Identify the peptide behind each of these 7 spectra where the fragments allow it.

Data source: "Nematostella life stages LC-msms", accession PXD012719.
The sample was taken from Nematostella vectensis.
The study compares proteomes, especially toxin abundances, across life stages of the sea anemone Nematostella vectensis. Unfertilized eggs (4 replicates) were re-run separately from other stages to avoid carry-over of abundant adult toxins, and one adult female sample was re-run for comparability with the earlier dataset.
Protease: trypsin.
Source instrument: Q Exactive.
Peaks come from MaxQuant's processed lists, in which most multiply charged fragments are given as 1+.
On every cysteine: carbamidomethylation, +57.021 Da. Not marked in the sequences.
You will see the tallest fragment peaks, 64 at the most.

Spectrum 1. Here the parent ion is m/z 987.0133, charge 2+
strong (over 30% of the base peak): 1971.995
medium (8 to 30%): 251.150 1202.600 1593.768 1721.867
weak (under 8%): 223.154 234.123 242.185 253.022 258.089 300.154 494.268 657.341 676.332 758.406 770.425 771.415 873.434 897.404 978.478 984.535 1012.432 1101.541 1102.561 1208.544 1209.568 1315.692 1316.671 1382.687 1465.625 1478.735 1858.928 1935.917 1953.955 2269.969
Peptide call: LHKDYITIDDELQNVR with an M+1 precursor [99%]
Calculated mass: 1971.0062 Da
Protein: Uncharacterized protein (NEMVEDRAFT_v1g246748, A7SQE6)
Organism: Nematostella vectensis
Order taken from the database: E11-R16
Peaks accounted for: {"a2+": 223.154, "b2+": 251.150, "b4+": 494.268, "b5+": 657.341, "y6+": 758.406, "b6+": 770.425, "y7+": 873.434, "b8+": 984.535, "y9+": 1101.541, "y10+": 1202.600, "y11+": 1315.692, "y12+": 1478.735, "y13+": 1593.768, "y14+": 1721.867, "y15+": 1858.928, "parent+": 1971.995}

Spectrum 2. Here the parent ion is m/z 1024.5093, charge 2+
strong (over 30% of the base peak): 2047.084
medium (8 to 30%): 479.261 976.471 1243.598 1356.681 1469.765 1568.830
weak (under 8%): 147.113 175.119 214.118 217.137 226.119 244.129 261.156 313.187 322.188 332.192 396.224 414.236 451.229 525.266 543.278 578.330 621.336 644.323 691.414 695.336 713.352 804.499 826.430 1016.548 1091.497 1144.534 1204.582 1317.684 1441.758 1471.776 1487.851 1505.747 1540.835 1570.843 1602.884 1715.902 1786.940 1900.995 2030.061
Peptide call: (+43.01)-GLVTETSLLDPEEGIEFR [85%]
Calculated mass: 2047.0110 Da
Precursor mass error: -3.4 ppm
Protein: Citrate synthase (NEMVEDRAFT_v1g82156, A7RI62)
Organism: Nematostella vectensis
Order taken from the database: G1-L2, S7-L8, P11-E13, G14-I15
Peaks accounted for: {"y1+": 175.119, "b2+": 214.118, "b3+": 313.187, "y2+": 322.188, "b4-H2O+": 396.224, "b4+": 414.236, "y3+": 451.229, "b5-H2O+": 525.266, "b5+": 543.278, "y5+": 621.336, "b6+": 644.323, "b7-H2O+": 713.352, "b8-H2O+": 826.430, "y8+": 976.471, "y9+": 1091.497, "y10+": 1204.582, "y13+": 1505.747}

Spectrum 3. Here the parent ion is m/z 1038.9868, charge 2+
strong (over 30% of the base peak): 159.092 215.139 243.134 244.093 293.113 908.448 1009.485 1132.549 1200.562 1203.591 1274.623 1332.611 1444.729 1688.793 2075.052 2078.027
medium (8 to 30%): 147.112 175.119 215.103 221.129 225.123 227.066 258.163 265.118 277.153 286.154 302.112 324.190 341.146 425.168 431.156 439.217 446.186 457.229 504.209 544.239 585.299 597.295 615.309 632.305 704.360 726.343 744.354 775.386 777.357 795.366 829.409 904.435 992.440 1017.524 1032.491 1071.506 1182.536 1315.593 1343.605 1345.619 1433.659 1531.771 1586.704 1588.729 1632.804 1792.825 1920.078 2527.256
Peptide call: ELVDWTPNEYKYIYEN with an M+1 precursor [90%]
Calculated mass: 2074.9524 Da
Protein: nucleoside-diphosphate kinase (NEMVEDRAFT_v1g115087, A7SE67)
Organism: Nematostella vectensis
Order taken from the database: E1-L2, V3-D4, P7-Y10, K11-I13, Y14-N16
Peaks accounted for: {"imm(W)": 159.092, "a2+": 215.139, "b2-H2O+": 225.123, "b2+": 243.134, "y2-H2O+": 244.093, "b3-H2O+": 324.190, "int(PNE)": 341.146, "y3+": 425.168, "b4-H2O+": 439.217, "b4+": 457.229, "int(PNEY)": 504.209, "int(PNEYK)": 632.305, "b6-H2O+": 726.343, "b6+": 744.354, "int(PNEYKY)": 795.366, "y6+": 829.409, "y10-NH3+": 1315.593, "y10+": 1332.611, "y11+": 1433.659}

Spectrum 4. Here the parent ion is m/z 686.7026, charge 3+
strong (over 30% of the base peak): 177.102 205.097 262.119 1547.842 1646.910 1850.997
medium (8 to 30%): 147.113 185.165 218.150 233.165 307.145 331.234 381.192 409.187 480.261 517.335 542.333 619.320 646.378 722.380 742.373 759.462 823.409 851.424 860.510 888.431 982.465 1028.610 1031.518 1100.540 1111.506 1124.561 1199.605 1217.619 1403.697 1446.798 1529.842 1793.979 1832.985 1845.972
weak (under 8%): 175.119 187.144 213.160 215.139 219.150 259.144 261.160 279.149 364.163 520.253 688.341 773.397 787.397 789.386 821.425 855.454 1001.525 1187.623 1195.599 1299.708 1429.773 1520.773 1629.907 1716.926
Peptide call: GFGFVTFRDPATIESVLAK with an M+3 precursor [99%]
Calculated mass: 2054.0837 Da
Protein: RRM domain-containing protein (NEMVEDRAFT_v1g129741, A7SSE0)
Organism: Nematostella vectensis
Order taken from the database: G1-F2, F7-P10, S15-V16
Peaks accounted for: {"y1+": 147.113, "a2+": 177.102, "int(VL-CO)": 185.165, "int(TI-CO)": 187.144, "b2+": 205.097, "int(VL)": 213.160, "int(TI)": 215.139, "y2+": 218.150, "b3+": 262.119, "y3+": 331.234, "a4+": 381.192, "b4+": 409.187, "y5+": 517.335, "int(TFRD)": 520.253, "y6+": 646.378, "y7+": 759.462, "y8+": 860.510, "b10+": 1124.561, "b11+": 1195.599, "y13-NH3+": 1429.773, "y13+": 1446.798, "y14-H2O+": 1529.842, "y14+": 1547.842, "y15+": 1646.910, "y16+": 1793.979, "y17-H2O+": 1832.985, "y17+": 1850.997}

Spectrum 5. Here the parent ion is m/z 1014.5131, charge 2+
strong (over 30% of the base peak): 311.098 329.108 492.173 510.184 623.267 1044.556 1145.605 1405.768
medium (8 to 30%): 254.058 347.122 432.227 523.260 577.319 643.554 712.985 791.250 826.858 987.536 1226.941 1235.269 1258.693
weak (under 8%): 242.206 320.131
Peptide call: (+43.01)-DTSYLFITGPDVVETVTK [40%]
Peaks accounted for: {"b3-H2O+": 329.108, "b3+": 347.122, "b4-H2O+": 492.173, "b4+": 510.184, "y5+": 577.319, "b5+": 623.267, "y9+": 987.536, "y10+": 1044.556, "y11+": 1145.605, "y12+": 1258.693, "y13+": 1405.768}

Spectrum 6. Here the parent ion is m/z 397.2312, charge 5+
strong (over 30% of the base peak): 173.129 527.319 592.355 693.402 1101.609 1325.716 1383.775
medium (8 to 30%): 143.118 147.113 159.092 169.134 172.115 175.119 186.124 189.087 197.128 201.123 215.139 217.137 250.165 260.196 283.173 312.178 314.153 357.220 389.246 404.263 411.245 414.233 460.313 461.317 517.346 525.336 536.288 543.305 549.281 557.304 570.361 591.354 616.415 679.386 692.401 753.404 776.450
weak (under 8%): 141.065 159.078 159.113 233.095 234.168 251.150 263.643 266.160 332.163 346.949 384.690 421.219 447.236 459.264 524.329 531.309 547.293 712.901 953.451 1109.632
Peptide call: GLKDIAPGKPVECVITRK with an M+1 precursor [99%]
Calculated mass: 1980.1190 Da
Protein: aconitate hydratase (NEMVEDRAFT_v1g179073, A7RKR4)
Organism: Nematostella vectensis
Order taken from the database: G1-D4, P7-K9, P10-E12, T16-R17
Peaks accounted for: {"a2+": 143.118, "y1+": 147.113, "y3+": 404.263, "b4+": 414.233, "y4+": 517.346, "b5+": 527.319, "y5+": 616.415, "y6+": 776.450, "y9+": 1101.609, "y12+": 1383.775}

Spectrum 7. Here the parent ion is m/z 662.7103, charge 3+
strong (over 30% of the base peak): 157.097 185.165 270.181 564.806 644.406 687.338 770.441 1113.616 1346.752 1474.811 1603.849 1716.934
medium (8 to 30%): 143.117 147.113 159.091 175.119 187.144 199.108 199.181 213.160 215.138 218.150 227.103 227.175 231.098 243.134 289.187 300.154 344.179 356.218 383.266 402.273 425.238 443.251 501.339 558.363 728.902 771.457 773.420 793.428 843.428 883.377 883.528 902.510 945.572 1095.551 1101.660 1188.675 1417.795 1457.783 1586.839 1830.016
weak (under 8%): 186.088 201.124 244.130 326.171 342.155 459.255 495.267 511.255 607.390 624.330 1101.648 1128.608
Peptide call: (+43.01)-ILLEGAGTSGVGHHIVLAAK [90%]
Calculated mass: 1985.1058 Da
Precursor mass error: +1.6 ppm
Protein: UspA domain-containing protein (NEMVEDRAFT_v1g242153, A7S1A8)
Organism: Nematostella vectensis
Order taken from the database: G7-T8, G10-V11, G12-I15
Peaks accounted for: {"y1+": 147.113, "b1+": 157.097, "int(IV-CO)": 185.165, "int(GAG)": 186.088, "int(LL-CO)": 199.181, "y2-NH3+": 201.124, "int(IV)": 213.160, "int(LE-CO)": 215.138, "y2+": 218.150, "int(LL)": 227.175, "int(LE)": 243.134, "int(SGV)": 244.130, "b2+": 270.181, "y3+": 289.187, "int(LEG)": 300.154, "int(LLE)": 356.218, "b3+": 383.266, "y4+": 402.273, "y5+": 501.339, "y16-H2O++": 728.902, "y17-H2O++": 793.428, "y9+": 945.572, "y11+": 1101.648, "y12+": 1188.675, "y14+": 1346.752, "y15+": 1417.795, "y16-NH3+": 1457.783, "y16+": 1474.811, "y17-NH3+": 1586.839, "y17+": 1603.849, "y18+": 1716.934, "y19+": 1830.016}